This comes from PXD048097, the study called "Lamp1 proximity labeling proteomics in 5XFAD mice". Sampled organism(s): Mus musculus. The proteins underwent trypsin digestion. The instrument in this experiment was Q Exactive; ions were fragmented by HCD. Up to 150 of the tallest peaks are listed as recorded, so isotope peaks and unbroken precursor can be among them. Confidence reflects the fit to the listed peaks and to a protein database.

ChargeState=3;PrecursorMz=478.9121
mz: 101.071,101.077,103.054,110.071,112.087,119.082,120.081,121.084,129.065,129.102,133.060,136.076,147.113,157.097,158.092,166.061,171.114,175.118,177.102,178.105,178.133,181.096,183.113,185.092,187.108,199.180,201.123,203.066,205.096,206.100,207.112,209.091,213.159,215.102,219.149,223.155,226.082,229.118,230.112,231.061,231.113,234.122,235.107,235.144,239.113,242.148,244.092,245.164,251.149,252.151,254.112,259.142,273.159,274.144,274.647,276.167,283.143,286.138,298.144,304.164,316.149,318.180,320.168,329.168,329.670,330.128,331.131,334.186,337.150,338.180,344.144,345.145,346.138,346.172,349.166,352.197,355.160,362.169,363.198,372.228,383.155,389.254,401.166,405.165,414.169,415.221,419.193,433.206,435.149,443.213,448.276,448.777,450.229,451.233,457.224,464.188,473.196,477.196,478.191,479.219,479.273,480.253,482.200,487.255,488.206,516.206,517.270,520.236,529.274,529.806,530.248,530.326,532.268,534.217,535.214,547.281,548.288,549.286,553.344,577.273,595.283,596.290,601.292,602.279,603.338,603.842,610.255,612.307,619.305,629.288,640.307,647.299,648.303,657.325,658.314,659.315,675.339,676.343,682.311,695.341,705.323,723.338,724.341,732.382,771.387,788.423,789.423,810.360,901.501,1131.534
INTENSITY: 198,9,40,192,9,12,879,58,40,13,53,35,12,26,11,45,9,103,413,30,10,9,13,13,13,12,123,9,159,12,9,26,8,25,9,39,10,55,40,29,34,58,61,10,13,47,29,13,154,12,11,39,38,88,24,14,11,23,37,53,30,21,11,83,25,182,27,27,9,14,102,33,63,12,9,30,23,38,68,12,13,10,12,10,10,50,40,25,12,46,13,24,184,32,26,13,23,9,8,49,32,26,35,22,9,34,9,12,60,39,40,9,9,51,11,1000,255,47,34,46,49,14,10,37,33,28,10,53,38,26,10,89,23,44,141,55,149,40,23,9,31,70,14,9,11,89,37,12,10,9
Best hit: GFVDDIIQPSSTR (prob. 99%)
Mods: none; Error: -0.4 ppm; Cleavages seen: 11 of 12
Fragment matches: imm. Q (101.071); imm. R-NH3 (112.087); imm. F (120.081); imm. F isotope (121.084); internal PS-CO (157.097); y1-NH3 (158.092); y1 (175.118); a2 (177.102); a2 isotope (178.105); internal PS (185.092); internal VD-CO (187.108); internal DI-CO (201.123); internal DD-CO (203.066); b2 (205.096); b2 isotope (206.100); internal VD (215.102); internal DI (229.118); internal DD (231.061); internal IQ (242.148); y2-NH3 (259.142); y5++ (274.144); y5++ isotope (274.647); y2 (276.167); b3 (304.164); y6-H2O++ (329.168); y6-H2O++ isotope (329.670); internal VDD (330.128); internal VDD isotope (331.131); internal DDI (344.144); internal DDI isotope (345.145); y3-NH3 (346.172); internal FVD (362.169); y3 (363.198); b4 (419.193); y4-NH3 (433.206); internal VDDI (443.213); y4 (450.229); y4 isotope (451.233); internal DDII (457.224); internal FVDD (477.196); b5-H2O (516.206); y5-H2O (529.274); b5 (534.217); y5 (547.281); y5 isotope (548.288); y5 2nd isotope (549.286); a6 (619.305); b6-H2O (629.288); b6 (647.299); b6 isotope (648.303); y6-H2O (657.325); y6-NH3 (658.314); y6-NH3 isotope (659.315); y6 (675.339); y6 isotope (676.343); y7 (788.423); y7 isotope (789.423); y8 (901.501)